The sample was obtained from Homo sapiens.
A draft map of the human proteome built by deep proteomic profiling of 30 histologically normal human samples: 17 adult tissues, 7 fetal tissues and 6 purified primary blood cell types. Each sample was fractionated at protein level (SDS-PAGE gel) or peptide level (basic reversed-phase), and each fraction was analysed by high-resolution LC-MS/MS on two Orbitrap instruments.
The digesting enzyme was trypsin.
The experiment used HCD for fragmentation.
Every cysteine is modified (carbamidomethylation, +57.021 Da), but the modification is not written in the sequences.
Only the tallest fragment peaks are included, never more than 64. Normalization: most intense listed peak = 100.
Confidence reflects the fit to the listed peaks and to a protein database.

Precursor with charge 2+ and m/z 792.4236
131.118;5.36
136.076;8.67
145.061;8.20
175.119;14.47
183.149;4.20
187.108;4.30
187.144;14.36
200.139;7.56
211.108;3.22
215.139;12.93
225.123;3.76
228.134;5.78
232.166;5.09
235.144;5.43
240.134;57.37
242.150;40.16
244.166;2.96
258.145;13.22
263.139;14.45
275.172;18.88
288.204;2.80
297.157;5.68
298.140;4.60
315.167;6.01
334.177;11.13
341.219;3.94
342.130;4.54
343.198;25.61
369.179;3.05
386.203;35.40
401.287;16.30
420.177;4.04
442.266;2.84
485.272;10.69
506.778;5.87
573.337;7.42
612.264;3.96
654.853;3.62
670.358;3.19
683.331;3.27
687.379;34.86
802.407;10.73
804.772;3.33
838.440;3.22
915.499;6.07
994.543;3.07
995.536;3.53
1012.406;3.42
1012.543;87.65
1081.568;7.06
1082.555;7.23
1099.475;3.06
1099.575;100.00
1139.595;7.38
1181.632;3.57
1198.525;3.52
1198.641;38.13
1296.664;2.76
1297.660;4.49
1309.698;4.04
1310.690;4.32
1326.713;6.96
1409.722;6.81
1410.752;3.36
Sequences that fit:
* (carb)-TLQVSPLDNGDLIR 99%
Modified residues: carbamylation on the N-terminus | Calculated mass: 1582.8315 Da | From protein: Tyrosine-protein phosphatase non-receptor type 6 (PTPN6, P29350) | Protein's organism: Homo sapiens | Stretches of unproven order: G10-D11
Matched peaks: 175.119 y1, 288.204 y2, 401.287 y3, 573.337 y5, 687.379 y6, 802.407 y7, 915.499 y8, 1012.543 y9, 506.778 y9²⁺, 1099.575 y10, 1198.641 y11, 1326.713 y12, 145.061 b1, 258.145 b2, 386.203 b3, 485.272 b4, 1409.722 b13, 670.358 y6-NH3, 1081.568 y10-H2O, 1082.555 y10-NH3, 654.853 y12-H2O²⁺, 240.134 b2-H2O, 369.179 b3-NH3, 187.108 int VS, 200.139 int QV-CO, 228.134 int QV, 242.150 int LQ, 297.157 int QVS-H2O, 315.167 int QVS, 341.219 int LQV, 612.264 int PLDNGD